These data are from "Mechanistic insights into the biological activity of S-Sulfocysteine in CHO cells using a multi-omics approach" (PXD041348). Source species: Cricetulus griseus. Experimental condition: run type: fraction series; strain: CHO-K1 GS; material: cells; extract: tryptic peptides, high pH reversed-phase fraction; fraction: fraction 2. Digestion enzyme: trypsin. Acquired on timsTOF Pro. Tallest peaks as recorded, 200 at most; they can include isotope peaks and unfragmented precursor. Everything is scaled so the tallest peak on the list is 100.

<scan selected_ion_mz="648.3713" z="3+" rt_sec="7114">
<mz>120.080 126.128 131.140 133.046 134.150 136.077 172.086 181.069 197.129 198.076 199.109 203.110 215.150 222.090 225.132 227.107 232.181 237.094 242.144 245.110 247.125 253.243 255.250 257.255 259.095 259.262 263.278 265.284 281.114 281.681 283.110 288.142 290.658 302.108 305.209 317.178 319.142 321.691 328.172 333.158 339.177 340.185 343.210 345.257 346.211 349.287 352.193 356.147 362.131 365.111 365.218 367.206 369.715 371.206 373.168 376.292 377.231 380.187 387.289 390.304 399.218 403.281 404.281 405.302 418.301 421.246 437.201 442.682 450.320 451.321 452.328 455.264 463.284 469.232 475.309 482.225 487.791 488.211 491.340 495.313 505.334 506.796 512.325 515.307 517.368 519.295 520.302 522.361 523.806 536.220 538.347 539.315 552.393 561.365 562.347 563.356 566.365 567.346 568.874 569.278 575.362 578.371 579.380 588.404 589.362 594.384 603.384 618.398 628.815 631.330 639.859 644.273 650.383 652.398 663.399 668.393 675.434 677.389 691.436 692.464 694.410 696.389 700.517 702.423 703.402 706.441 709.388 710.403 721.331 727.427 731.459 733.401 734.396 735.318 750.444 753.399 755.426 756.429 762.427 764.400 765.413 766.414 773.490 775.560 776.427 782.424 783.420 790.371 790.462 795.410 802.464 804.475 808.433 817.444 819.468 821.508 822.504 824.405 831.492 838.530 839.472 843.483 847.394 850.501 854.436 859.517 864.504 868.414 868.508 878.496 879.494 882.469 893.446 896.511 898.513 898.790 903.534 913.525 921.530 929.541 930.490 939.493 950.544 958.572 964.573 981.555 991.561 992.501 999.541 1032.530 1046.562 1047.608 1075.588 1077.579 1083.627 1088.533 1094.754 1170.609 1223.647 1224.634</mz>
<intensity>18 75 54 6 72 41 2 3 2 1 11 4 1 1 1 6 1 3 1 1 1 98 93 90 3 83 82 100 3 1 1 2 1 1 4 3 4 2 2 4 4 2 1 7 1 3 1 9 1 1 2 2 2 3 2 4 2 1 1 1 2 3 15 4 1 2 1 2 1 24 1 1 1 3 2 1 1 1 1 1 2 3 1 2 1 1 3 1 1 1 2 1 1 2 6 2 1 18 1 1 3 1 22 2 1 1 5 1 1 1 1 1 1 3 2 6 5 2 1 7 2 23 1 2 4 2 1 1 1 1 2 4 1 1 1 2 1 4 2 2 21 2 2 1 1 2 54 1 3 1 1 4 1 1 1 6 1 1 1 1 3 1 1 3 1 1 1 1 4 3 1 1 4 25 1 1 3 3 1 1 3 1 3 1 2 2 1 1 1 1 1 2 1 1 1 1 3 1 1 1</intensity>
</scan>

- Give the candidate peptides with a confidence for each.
  * [TMTpro]-VYESLPEELQK[TMTpro]	very strong, 99%

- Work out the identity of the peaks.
  451.321: y1, 579.380: y2, 692.464: y3, 821.508: y4, 950.544: y5, 1047.608: y6, 404.281: b1, 567.346: b2, 696.389: b3, 783.420: b4, 896.511: b5, 561.365: y2-H2O, 562.347: y2-NH3, 281.681: y2-NH3++, 675.434: y3-NH3, 804.475: y4-NH3, 515.307: y6-H2O++, 765.413: b4-H2O, 878.496: b5-H2O, 376.292: a1, 668.393: a3, 755.426: a4, 868.508: a5, 340.185: LPE internal, 356.147: PEE internal, 469.232: LPEE internal, 136.077: immonium Y, 126.128: reporter ion, 131.140: reporter ion, 134.150: reporter ion, 452.328: y1 M+1, 766.414: b4-H2O M+1, 822.504: y4 M+1, 879.494: b5-H2O M+1

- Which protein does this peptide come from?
  Hsp90 co-chaperone Cdc37 (Cdc37, A0A9J7GWX8), residues 347 to 357 (shared; other genes: 1).

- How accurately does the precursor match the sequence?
  Theoretical m/z = 648.3709, thus error = +0.6 ppm.

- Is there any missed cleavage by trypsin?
  Count: 0.

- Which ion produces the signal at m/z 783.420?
  That's b4 at m/z 783.420, in other words the first 4 residues (VYES), charge 1+.